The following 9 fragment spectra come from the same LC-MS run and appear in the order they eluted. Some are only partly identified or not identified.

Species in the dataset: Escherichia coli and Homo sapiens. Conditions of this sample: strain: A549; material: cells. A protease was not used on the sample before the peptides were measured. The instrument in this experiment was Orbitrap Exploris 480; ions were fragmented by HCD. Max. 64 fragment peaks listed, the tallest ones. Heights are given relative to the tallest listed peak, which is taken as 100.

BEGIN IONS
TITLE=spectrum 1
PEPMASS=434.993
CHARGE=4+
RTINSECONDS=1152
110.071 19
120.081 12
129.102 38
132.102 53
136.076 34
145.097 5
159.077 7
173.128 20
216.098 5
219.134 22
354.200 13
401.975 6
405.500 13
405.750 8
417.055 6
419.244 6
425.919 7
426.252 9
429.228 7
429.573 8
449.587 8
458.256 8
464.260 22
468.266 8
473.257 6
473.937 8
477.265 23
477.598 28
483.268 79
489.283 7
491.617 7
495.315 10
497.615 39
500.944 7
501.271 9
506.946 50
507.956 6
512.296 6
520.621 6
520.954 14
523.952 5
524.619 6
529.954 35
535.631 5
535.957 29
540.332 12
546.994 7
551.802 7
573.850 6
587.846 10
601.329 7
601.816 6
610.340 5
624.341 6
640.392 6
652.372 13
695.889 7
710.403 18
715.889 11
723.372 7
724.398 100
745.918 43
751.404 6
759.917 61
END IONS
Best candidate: GGQRIKQIRHESGASI
How sure: 99%
Marked peaks:
- immonium H, 110.071
- y_1, 132.102
- int. AS, 159.077
- int. SGA, 216.098
- y_2, 219.134
- b_12^3+, 464.260
- b_13^3+, 483.268
- b_14^3+, 506.946
- b_5, 512.296
- b_15^3+, 535.957
- b_10^2+, 587.846
- b_6, 640.392
- b_11^2+, 652.372
- b_12^2+, 695.889
- b_13-17^2+, 715.889
- b_13^2+, 724.398
- b_14-17^2+, 751.404
- b_14^2+, 759.917

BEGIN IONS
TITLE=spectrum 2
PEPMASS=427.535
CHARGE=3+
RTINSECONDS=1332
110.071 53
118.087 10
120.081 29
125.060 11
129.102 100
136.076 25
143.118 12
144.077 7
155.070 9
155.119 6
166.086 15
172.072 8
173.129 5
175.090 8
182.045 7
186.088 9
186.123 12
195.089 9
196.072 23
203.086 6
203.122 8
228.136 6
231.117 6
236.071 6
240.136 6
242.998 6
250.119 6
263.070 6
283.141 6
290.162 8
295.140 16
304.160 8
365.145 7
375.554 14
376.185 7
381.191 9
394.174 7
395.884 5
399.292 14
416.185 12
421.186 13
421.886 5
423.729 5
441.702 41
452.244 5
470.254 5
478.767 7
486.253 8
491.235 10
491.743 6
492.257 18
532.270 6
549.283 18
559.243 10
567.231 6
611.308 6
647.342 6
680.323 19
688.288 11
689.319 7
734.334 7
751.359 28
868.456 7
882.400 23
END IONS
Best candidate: NGGAVMAMKGKNC
How sure: 99%
Marked peaks:
- a_2, 144.077
- b_2, 172.072
- int. GGA, 186.088
- int. GAV, 228.136
- y_2, 236.071
- y_7^2+, 376.185
- b_5-18, 381.191
- y_4, 421.186
- y_8^2+, 441.702
- y_9^2+, 491.235
- y_5, 549.283
- y_6, 680.323
- y_7-17, 734.334
- y_7, 751.359
- y_8, 882.400

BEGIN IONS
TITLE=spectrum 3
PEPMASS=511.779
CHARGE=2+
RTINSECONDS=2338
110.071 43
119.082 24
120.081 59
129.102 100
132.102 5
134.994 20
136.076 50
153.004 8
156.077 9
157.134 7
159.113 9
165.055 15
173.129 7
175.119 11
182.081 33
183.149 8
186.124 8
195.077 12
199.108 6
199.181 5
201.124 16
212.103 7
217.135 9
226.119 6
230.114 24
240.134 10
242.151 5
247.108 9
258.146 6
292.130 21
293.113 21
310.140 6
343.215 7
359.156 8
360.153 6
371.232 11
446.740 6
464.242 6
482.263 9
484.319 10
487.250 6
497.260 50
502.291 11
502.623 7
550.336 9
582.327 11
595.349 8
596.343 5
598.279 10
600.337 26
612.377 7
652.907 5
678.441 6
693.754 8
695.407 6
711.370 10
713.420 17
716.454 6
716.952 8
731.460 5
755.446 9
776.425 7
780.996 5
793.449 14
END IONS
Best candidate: TQEKLIQY
How sure: 99%
Marked peaks:
- immonium Y, 136.076
- y_1, 182.081
- b_2-18, 212.103
- b_2, 230.114
- y_2-18, 292.130
- y_2-17, 293.113
- y_2, 310.140
- b_3, 359.156
- int. EKL, 371.232
- b_4, 487.250
- b_5-18, 582.327
- b_5, 600.337
- b_6-18, 695.407
- b_6, 713.420
- y_6-17, 776.425
- y_6, 793.449

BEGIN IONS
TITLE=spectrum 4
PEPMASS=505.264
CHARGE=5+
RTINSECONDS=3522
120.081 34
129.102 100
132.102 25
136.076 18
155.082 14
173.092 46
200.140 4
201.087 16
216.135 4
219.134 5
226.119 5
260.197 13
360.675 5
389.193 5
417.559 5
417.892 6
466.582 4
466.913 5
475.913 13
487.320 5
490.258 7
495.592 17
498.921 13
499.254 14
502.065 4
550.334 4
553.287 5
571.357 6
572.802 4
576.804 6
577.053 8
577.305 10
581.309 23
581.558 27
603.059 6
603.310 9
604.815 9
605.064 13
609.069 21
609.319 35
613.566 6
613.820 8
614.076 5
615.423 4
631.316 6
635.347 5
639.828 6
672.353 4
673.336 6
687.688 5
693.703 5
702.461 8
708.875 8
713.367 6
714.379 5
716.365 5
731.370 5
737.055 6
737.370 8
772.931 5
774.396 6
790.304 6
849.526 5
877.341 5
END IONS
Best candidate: AEDKENYKKFYEQFSKNIKL
How sure: 99%
Marked peaks:
- immonium F, 120.081
- y_1, 132.102
- immonium Y, 136.076
- a_2, 173.092
- b_2, 201.087
- y_2, 260.197
- y_4, 487.320
- y_5, 615.423
- y_10^2+, 635.347
- y_16^3+, 693.703
- y_6, 702.461
- y_11^2+, 708.875
- y_12^2+, 772.931
- y_7, 849.526

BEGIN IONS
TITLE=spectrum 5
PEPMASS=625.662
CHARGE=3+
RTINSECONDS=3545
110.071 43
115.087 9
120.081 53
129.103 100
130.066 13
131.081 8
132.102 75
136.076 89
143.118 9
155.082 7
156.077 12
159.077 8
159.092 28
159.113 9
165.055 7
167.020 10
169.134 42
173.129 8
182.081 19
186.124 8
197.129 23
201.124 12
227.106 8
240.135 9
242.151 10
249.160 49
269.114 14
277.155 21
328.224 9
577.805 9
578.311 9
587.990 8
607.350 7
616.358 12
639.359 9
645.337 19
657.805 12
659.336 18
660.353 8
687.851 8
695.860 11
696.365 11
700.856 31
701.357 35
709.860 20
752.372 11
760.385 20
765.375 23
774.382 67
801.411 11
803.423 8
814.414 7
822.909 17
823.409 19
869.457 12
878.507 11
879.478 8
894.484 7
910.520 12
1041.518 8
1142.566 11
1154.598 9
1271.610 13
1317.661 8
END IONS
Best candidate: LYEKRFGPYYTEPVI
How sure: 99%
Marked peaks:
- immonium F, 120.081
- y_1, 132.102
- immonium Y, 136.076
- int. GP, 155.082
- int. PV-28, 169.134
- int. PV, 197.129
- a_2, 249.160
- b_2, 277.155
- y_3, 328.224
- b_9^2+, 577.805
- b_9^2+ isotope, 578.311
- b_10^2+, 659.336
- b_11-18^2+, 700.856
- b_11-18^2+ isotope, 701.357
- b_11^2+, 709.860
- b_12-18^2+, 765.375
- b_12^2+, 774.382
- b_13^2+, 822.909
- b_13^2+ isotope, 823.409
- b_7, 894.484
- b_9, 1154.598
- b_10, 1317.661

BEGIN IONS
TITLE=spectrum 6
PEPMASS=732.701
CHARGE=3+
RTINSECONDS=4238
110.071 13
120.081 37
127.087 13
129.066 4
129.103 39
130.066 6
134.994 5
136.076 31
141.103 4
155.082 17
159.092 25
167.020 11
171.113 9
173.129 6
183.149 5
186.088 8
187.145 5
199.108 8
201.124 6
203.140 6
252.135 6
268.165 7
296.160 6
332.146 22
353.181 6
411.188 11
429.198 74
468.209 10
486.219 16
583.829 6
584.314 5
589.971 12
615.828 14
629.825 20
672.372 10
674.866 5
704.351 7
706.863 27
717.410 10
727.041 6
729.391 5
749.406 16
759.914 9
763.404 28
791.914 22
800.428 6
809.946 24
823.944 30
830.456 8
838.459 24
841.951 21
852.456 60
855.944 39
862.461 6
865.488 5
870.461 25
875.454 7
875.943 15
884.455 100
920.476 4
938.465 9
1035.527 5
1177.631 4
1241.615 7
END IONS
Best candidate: [Acetyl]-M[Oxidation]DRLLRLGGGMPGLGQGPPTD
How sure: 45%
Other candidates: [Acetyl]-MDRLLRLGGGM[Oxidation]PGLGQGPPTD, probability 40%
Marked peaks, assuming the first:
- int. PG-28, 127.087
- int. PG, 155.082
- int. LG, 171.113
- int. GQ, 186.088
- int. PT, 199.108
- int. GPP, 252.135
- int. PGL, 268.165
- int. PPT, 296.160
- y_3, 332.146
- int. GPPT, 353.181
- y_4-18, 411.188
- y_4, 429.198
- y_5-18, 468.209
- y_5, 486.219
- b_11^2+, 629.825
- b_13^2+, 706.863
- b_14^2+, 763.404
- b_15^2+, 791.914
- b_16^2+, 855.944
- b_17-18^2+, 875.454
- b_17-17^2+, 875.943
- b_17^2+, 884.455
- y_10, 938.465
- b_11-17, 1241.615

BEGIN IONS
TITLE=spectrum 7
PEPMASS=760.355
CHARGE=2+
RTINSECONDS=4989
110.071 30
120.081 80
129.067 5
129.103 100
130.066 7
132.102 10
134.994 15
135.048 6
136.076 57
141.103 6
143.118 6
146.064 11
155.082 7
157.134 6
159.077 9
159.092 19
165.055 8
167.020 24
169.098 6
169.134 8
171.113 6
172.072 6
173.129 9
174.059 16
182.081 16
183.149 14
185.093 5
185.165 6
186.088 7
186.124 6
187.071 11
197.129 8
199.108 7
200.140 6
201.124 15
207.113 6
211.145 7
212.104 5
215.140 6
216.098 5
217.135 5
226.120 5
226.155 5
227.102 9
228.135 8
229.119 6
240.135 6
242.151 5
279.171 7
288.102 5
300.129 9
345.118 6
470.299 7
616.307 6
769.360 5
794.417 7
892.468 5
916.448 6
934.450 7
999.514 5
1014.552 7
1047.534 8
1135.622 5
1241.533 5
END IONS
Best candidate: [Acetyl]-MNGQLNGFHEAFI
How sure: 99%
Marked peaks:
- immonium H, 110.071
- immonium F, 120.081
- y_1, 132.102
- a_1, 146.064
- b_1, 174.059
- y_2, 279.171
- b_2, 288.102
- int. NGQ, 300.129
- b_3, 345.118
- y_5, 616.307
- y_8-18, 916.448
- y_8, 934.450
- y_9, 1047.534
- b_11, 1241.533

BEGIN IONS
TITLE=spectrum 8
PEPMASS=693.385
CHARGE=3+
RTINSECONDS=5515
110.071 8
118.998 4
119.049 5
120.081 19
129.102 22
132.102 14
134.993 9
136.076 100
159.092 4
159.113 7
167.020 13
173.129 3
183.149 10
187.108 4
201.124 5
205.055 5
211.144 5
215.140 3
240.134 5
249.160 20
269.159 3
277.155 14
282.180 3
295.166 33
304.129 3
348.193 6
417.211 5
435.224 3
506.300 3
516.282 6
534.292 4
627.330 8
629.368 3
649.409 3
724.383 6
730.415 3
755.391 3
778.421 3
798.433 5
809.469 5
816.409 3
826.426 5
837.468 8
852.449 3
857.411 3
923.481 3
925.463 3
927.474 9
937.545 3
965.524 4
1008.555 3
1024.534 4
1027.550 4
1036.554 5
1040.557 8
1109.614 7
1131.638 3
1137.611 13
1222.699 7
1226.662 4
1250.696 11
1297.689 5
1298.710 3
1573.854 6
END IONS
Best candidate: LYASVLTAQPRLMEPIYL
How sure: 90%
Marked peaks:
- y_1, 132.102
- immonium Y, 136.076
- int. SV-28, 159.113
- int. PI-28, 183.149
- int. SV, 187.108
- int. PI, 211.144
- int. LT, 215.140
- a_2, 249.160
- b_2, 277.155
- y_2, 295.166
- b_3, 348.193
- b_4-18, 417.211
- b_4, 435.224
- a_5, 506.300
- b_5-18, 516.282
- b_5, 534.292
- int. PRLME, 627.330
- b_6-18, 629.368
- int. PRLMEP, 724.383
- b_7-18, 730.415
- b_14-18^2+, 778.421
- b_10-17, 1027.550
- b_14, 1573.854

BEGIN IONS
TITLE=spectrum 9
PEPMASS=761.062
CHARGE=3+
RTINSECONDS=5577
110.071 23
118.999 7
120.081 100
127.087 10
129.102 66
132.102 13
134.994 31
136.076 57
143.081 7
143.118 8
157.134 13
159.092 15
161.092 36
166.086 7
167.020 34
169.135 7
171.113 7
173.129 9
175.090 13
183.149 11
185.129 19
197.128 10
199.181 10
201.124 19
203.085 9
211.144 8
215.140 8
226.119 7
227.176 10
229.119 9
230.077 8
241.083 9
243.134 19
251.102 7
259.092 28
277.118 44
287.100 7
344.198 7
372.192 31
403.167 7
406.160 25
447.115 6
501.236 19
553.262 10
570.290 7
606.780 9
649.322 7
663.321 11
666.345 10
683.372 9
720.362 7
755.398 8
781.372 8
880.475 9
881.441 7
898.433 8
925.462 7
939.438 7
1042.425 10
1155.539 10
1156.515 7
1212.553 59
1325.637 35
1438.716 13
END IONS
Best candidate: AMEAIGHAGTCLGILANDGVLLAA
How sure: 90%
Marked peaks:
- immonium H, 110.071
- y_2-18, 143.081
- y_2, 161.092
- a_2, 175.090
- b_2, 203.085
- int. NDG, 287.100
- b_4, 403.167
- b_13^2+, 606.780
- b_14^2+, 663.321
- b_8, 781.372
- b_19^2+, 898.433
- b_10, 939.438
- b_12, 1155.539
- b_13, 1212.553
- b_14, 1325.637
- b_15, 1438.716